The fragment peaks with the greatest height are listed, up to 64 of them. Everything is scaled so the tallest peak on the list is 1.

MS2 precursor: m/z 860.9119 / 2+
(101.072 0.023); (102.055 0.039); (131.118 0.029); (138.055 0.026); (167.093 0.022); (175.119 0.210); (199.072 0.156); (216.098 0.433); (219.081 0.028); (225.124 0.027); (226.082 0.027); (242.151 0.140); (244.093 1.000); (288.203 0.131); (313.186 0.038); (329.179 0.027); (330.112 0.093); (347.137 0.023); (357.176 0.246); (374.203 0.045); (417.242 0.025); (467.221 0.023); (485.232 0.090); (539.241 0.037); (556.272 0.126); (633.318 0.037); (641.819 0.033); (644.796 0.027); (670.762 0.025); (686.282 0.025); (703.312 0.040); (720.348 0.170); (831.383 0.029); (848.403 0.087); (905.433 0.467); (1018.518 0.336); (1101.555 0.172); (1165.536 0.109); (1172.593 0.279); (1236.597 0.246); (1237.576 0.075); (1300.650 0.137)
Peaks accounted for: 175.119 = y1+ +R; 288.203 = y2+ +L; 417.242 = y3+ +E; 633.318 = y5+ +SE; 720.348 = y6+ +S; 848.403 = y7+ +Q; 905.433 = y8+ +G; 1018.518 = y9+ +L; 1165.536 = y10+ +M[Oxidation]; 1236.597 = y11+ +A; 244.093 = b2+ +[Carbamidomethyl]-GE; 357.176 = b3+ +L; 485.232 = b4+ +Q; 556.272 = b5+ +A; 703.312 = b6+ +M[Oxidation]; 831.383 = y7-NH3+; 1101.555 = y10-CH4SO+; 1172.593 = y11-CH4SO+; 1300.650 = y12-CH4SO+; 226.082 = b2-H2O+; 467.221 = b4-H2O+; 539.241 = b5-NH3+; 686.282 = b6-NH3+; 216.098 = a2+; 329.179 = a3+; 219.081 = int. AM[Oxidation]; 242.151 = int. LQ; 313.186 = int. LQA; 347.137 = int. QAM[Oxidation]; 101.072 = immonium Q; 102.055 = immonium E
Ranking: {"[Carbamidomethyl]-GELQAM[Oxidation]LGQSSEELR": "40%", "GE[Carbamidomethyl]LQAM[Oxidation]LGQSSEELR": "35%", "another sequence or form": "25%"}

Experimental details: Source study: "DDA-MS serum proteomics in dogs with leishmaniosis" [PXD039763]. The analysed material came from Canis lupus familiaris. Sample details: material: serum; extract: SCX elution 100 mM NH4HCO3. Protease used: trypsin. Tandem mass spectra were obtained on Q Exactive.